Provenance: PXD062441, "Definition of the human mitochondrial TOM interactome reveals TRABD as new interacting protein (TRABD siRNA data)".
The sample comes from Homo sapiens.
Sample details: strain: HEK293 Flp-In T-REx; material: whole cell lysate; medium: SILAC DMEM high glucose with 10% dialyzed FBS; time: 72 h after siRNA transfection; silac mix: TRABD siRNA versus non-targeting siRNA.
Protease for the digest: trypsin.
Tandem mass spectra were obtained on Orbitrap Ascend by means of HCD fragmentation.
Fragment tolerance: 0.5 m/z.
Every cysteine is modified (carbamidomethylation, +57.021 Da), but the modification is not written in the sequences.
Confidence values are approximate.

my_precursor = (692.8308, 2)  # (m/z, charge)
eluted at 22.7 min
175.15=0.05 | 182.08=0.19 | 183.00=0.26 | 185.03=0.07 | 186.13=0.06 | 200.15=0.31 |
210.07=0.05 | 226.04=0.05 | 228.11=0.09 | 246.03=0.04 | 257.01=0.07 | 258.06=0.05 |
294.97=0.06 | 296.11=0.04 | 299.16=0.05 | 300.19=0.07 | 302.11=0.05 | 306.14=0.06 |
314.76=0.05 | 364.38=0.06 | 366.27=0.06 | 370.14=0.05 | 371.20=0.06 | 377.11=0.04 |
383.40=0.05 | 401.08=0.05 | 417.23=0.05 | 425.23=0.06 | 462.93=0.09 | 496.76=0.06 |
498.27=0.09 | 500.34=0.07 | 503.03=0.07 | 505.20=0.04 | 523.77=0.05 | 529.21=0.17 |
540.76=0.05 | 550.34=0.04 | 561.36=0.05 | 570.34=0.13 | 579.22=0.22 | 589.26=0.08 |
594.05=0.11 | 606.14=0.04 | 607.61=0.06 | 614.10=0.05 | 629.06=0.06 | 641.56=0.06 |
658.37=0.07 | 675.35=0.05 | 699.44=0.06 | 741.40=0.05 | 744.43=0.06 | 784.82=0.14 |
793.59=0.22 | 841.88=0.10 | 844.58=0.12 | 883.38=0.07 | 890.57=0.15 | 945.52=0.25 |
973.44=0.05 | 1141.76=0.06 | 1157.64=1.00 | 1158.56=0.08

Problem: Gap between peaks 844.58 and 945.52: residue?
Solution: The gap amounts to 100.94; the matching residue is threonine (T) at residue mass 101.05.

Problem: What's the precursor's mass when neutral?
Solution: Subtract 1.00728 from the m/z and multiply the result by 2: 1383.647 Da.

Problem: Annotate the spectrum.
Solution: 185.03 y1, 200.15 a2, 210.07 b2-18, 228.11 b2, 300.19 y2, 401.08 y3, 570.34 y10-18(2+), 579.22 y10(2+), 658.37 y5, 699.44 a7, 844.58 y7, 945.52 y8, 1157.64 y10, 1158.56 y10 iso1

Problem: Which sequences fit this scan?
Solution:
- QVPDTSVQETDR[+10.0083] (very high)